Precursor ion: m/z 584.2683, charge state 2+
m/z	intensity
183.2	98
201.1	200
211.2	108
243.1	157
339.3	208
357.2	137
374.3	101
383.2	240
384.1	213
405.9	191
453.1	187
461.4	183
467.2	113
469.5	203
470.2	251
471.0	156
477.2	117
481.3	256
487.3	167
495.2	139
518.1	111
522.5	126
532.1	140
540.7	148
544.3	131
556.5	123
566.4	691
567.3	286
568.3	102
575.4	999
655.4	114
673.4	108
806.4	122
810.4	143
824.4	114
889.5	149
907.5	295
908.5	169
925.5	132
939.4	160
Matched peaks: 201.1: a2, 211.2: b2-H2O, 243.1: y2, 405.9: y7(2+), 467.2: a4, 470.2: y8(2+), 477.2: b4-H2O, 495.2: b4, 544.3: y5, 575.4: parent-H2O(2+), 655.4: y6-H2O, 673.4: y6, 806.4: b7-H2O, 810.4: y7, 824.4: b7, 907.5: b8-H2O, 908.5: b8-H2O+i, 925.5: b8, 939.4: y8
Interpretation: EVEHETVTHS 99%
Modifications: none
Precursor error: +1.4 ppm
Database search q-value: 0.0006

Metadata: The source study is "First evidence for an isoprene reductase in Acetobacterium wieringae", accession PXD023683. Digestion: trypsin. Instrument: Orbitrap Fusion Lumos (fragmentation by HCD). Expect fragment mass errors of up to 0.5 m/z.